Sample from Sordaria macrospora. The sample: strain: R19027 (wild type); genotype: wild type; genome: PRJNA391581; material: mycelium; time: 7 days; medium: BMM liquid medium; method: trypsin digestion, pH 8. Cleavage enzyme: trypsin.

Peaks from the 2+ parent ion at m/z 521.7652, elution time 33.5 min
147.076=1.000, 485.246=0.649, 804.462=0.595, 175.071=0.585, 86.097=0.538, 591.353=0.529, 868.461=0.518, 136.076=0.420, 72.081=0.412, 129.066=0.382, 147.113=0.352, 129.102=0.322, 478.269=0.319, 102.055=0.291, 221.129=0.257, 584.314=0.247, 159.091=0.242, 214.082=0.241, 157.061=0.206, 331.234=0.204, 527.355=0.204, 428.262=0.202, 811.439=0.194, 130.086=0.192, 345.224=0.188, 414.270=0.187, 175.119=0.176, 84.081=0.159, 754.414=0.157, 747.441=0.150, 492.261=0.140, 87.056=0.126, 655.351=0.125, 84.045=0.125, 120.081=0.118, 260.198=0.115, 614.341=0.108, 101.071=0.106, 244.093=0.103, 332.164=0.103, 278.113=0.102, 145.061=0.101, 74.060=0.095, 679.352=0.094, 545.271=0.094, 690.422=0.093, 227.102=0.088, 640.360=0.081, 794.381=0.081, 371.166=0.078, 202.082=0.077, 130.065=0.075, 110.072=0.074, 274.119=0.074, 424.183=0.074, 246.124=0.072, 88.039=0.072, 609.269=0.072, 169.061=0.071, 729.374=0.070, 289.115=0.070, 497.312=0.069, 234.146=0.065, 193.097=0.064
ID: SSGGYIM[Oxidation]ALK
Assignment confidence: 0.99
Runners-up: none close
Modifications: oxidation on M7
Molecular formula: C45H75N11O15S
Calculated monoisotopic mass: 1041.5165 Da
From protein: Isocitrate dehydrogenase [NADP] (SMACR_06282, A0A8S8ZWI8)
Organism: Sordaria macrospora
Measured neutral mass: 1041.516 Da
Stretches of unproven order: none
Annotated peaks:
mz,ion
84.081,imm. K-NH3
86.097,imm. L/I
129.102,y1-H2O+
130.086,y1-NH3+
136.076,imm. Y
145.061,internal-SG
147.076,a2+
147.113,y1+
157.061,b2-H2O+
175.071,b2+
202.082,internal-SGG
214.082,b3-H2O+
260.198,y2+
278.113,internal-GGY
289.115,b4+
331.234,y3+
332.164,internal-IM[Oxidation]A
414.270,y4-CH4SO+
478.269,y4+
527.355,y5-CH4SO+
591.353,y5+
690.422,y6-CH4SO+
747.441,y7-CH4SO+
754.414,y6+
804.462,y8-CH4SO+
811.439,y7+
868.461,y8+